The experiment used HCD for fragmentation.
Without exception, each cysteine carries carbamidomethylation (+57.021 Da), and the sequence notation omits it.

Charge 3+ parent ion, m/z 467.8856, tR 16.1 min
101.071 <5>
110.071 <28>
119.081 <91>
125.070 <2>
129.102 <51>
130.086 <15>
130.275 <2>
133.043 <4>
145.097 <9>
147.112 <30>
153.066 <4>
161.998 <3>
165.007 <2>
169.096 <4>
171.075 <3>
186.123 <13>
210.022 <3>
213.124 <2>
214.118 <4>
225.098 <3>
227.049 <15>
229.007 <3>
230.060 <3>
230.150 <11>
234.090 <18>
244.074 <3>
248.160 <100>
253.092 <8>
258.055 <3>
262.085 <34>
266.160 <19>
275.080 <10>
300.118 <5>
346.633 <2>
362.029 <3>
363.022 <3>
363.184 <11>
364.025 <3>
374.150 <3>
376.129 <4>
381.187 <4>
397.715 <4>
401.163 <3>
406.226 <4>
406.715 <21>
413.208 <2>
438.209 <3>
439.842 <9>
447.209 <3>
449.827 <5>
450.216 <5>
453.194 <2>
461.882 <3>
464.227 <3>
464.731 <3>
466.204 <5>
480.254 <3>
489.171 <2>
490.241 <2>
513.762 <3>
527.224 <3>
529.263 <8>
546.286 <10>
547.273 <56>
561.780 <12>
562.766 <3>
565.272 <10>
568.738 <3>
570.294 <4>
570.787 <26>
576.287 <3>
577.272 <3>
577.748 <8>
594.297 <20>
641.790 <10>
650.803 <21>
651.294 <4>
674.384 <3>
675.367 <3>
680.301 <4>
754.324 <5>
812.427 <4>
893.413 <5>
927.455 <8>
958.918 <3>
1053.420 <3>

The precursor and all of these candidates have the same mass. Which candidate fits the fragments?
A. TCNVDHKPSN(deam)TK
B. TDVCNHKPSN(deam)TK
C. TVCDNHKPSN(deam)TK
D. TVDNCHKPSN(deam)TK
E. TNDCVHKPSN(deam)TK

A fits best. b and y ion matches: 16 for A, 10 for B, 10 for C, 10 for D and 10 for E.

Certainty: 99%
Peak labels: 147.112 -> y1, 248.160 -> y2, 363.184 -> y3, 450.216 -> y4, 547.273 -> y5, 675.367 -> y6, 812.427 -> y7, 406.715 -> y7++, 927.455 -> y8, 464.227 -> y8++, 513.762 -> y9++, 570.787 -> y10++, 650.803 -> y11++, 262.085 -> b2, 376.129 -> b3, 577.748 -> b10++, 129.102 -> y1-H2O, 130.086 -> y1-NH3, 230.150 -> y2-H2O, 529.263 -> y5-H2O, 397.715 -> y7-H2O++, 561.780 -> y10-H2O++, 641.790 -> y11-H2O++, 244.074 -> b2-H2O, 568.738 -> b10-H2O++, 234.090 -> a2, 461.882 -> p-H2O+++, 186.123 -> int NV-CO, 214.118 -> int NV, 225.098 -> int DH-CO, 253.092 -> int DH, 266.160 -> int HK, 275.080 -> int CN, 300.118 -> int PSN(deam), 374.150 -> int CNV, 381.187 -> int DHK, 401.163 -> int PSN(deam)T, 466.204 -> int NVDH, 480.254 -> int VDHK, 110.071 -> imm H, 133.043 -> imm C(cam)